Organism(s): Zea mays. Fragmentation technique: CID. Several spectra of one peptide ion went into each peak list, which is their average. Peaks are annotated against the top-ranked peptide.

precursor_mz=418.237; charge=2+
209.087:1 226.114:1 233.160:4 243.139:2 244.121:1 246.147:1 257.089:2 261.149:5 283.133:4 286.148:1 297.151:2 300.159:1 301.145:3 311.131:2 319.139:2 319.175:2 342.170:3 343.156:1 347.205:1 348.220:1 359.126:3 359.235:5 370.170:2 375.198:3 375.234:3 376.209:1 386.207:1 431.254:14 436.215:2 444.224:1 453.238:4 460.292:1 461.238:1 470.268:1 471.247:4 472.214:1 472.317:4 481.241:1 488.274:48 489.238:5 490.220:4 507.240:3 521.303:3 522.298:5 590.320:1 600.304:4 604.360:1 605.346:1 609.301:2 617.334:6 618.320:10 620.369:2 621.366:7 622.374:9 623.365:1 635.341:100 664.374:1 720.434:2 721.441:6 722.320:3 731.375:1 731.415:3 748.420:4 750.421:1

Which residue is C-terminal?
The residue is lysine (K).

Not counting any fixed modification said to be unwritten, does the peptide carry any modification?
Modifications to report: none.

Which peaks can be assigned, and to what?
- y2+ +NK, 261.149
- y4+ +LG, 431.254
- y5+ +G, 488.274
- y6+ +F, 635.341
- y7+ +L, 748.420
- y2-H2O+, 243.139
- y3-H2O+, 300.159
- y3-NH3+, 301.145
- y5-NH3+, 471.247
- y6-NH3+, 618.320
- internal GLGN, 342.170
- internal FGLG, 375.198

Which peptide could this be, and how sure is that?
SLFGLGNK, 99%

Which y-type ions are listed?
y2, y4, y5, y6 and y7.